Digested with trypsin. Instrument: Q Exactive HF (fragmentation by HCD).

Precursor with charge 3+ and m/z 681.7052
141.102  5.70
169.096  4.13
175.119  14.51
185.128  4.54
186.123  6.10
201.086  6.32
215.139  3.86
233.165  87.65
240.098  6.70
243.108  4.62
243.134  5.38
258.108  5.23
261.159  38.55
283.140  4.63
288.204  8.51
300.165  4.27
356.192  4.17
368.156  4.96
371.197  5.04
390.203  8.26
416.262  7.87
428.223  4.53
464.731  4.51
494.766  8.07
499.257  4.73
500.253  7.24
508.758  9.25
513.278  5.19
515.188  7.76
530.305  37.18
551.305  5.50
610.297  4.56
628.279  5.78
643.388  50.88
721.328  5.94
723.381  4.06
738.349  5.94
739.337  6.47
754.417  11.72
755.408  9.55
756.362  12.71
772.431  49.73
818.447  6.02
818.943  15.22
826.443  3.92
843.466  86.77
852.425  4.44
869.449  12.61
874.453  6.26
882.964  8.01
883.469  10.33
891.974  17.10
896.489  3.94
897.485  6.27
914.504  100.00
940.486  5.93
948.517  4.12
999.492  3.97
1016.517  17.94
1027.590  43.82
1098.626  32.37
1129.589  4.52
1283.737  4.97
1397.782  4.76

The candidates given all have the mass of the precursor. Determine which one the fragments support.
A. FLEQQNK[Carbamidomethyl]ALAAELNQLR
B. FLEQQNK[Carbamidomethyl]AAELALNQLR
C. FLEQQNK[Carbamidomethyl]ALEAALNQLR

The answer is A.

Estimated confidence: probable
Explained peaks: {"y1": 175.119, "y2": 288.204, "y3": 416.262, "y4": 530.305, "y5": 643.388, "y6": 772.431, "y7": 843.466, "y8": 914.504, "y9": 1027.590, "y10": 1098.626, "y11": 1283.737, "y12": 1397.782, "y15^2": 891.974, "y16^2": 948.517, "b2": 261.159, "b3": 390.203, "b8": 1016.517, "b8^2": 508.758, "b9": 1129.589, "y4-17": 513.278, "y6-18": 754.417, "y6-17": 755.408, "y7-17": 826.443, "y8-18": 896.489, "y8-17": 897.485, "y14-18^2": 818.447, "y14-17^2": 818.943, "y15-18^2": 882.964, "y15-17^2": 883.469, "b4-18": 500.253, "b7-17^2": 464.731, "b8-17": 999.492, "b15-18^2": 869.449, "a2": 233.165, "int. AL": 185.128, "int. AE": 201.086, "int. LE-28": 215.139, "int. EQ-18": 240.098, "int. QN": 243.108, "int. LE": 243.134, "int. EQ": 258.108, "int. NK[Carbamidomethyl]": 300.165, "int. LNQ": 356.192, "int. QNK[Carbamidomethyl]": 428.223}